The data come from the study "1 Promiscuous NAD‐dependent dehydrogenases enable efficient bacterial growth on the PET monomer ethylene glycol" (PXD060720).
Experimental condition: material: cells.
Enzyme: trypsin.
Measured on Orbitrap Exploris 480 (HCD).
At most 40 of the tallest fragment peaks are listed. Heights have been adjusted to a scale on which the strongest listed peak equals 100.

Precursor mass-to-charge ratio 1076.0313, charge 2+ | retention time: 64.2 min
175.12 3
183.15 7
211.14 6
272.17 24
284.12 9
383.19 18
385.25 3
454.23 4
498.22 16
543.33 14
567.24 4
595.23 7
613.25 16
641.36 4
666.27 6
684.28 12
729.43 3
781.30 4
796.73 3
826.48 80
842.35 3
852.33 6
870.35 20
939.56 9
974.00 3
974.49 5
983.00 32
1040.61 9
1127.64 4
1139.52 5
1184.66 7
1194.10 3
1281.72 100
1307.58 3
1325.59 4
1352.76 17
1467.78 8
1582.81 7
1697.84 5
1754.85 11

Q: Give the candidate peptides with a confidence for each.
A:
  GEPLGDDDAPGSTIPSVSAIPR [0.99]

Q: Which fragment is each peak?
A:
| m/z | ion |
|---|---|
| 175.12 | y1 |
| 183.15 | internal PL-CO |
| 211.14 | internal PL |
| 272.17 | y2 |
| 284.12 | b3 |
| 383.19 | internal PLGD |
| 385.25 | y3 |
| 454.23 | b5 |
| 498.22 | internal PLGDD |
| 543.33 | y5 |
| 613.25 | internal PLGDDD |
| 641.36 | y13^2 |
| 666.27 | b7-H2O |
| 684.28 | b7 |
| 729.43 | y7 |
| 781.30 | b8-H2O |
| 826.48 | y8 |
| 842.35 | a9 |
| 852.33 | b9-H2O |
| 870.35 | b9 |
| 939.56 | y9 |
| 974.00 | y20-H2O^2 |
| 974.49 | y20-NH3^2 |
| 983.00 | y20^2 |
| 1040.61 | y10 |
| 1127.64 | y11 |
| 1184.66 | y12 |
| 1281.72 | y13 |
| 1307.58 | b14-H2O |
| 1325.59 | b14 |
| 1352.76 | y14 |
| 1467.78 | y15 |
| 1582.81 | y16 |
| 1697.84 | y17 |
| 1754.85 | y18 |

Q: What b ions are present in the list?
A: b3, b5, b7, b9 and b14.

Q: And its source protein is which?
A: ATP-dependent zinc metalloprotease FtsH (ftsH, A1AZV8), residues 594 to 615.